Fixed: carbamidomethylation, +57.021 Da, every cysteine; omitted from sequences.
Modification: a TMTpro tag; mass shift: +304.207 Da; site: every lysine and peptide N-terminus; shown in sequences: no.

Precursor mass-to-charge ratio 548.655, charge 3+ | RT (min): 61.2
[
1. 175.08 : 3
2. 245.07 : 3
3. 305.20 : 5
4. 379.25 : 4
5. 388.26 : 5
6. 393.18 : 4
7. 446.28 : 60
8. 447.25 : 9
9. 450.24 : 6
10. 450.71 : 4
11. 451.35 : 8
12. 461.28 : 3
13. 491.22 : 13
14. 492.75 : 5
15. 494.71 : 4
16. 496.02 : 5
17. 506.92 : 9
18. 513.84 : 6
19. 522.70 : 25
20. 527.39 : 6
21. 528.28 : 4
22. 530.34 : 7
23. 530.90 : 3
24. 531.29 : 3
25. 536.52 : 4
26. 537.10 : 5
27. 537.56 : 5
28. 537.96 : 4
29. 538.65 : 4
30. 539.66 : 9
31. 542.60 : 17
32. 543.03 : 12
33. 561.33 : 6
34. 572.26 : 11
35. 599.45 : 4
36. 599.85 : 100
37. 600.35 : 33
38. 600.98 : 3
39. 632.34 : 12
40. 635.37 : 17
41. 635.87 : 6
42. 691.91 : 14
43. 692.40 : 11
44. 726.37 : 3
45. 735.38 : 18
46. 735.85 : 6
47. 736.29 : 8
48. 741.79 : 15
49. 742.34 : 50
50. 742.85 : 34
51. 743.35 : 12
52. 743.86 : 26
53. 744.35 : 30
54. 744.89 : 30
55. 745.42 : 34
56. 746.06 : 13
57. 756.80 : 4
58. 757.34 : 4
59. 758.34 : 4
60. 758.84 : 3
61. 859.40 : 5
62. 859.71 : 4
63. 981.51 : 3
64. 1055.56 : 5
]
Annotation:
- 175.08: y1
- 446.28: y4
- 632.34: y6
- 745.42: y7
- 859.40: y8
- 1055.56: y10
- 461.28: b1
- 506.92: b6^2+
- 542.60: b7^2+
- 599.85: b8^2+
- 635.37: b9^2+
- 691.91: b10^2+
- 735.38: b11^2+
- 572.26: b2-NH3
- 447.25: y4 13C
Call: RQPVNIADALSR, 99%
Modified residues: only the fixed ones
Calculated mass: 1642.9439 Da
Matched intensity: 40%
Cleavages seen: 10 of 11
Taxon: Streptomyces formicae
Neutral mass: 1642.943 Da
Order taken from the database: P3-V4

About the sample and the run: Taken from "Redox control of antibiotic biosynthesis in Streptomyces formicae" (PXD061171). The sample was prepared from Streptomyces formicae. Conditions of this sample: material: whole-cell biomass; medium: SFM agar; time: 5 days growth. The protease here was trypsin. The spectra come from Orbitrap Eclipse, and fragmentation was by CID. Fragments were measured at unit resolution, so match them within 0.5 m/z.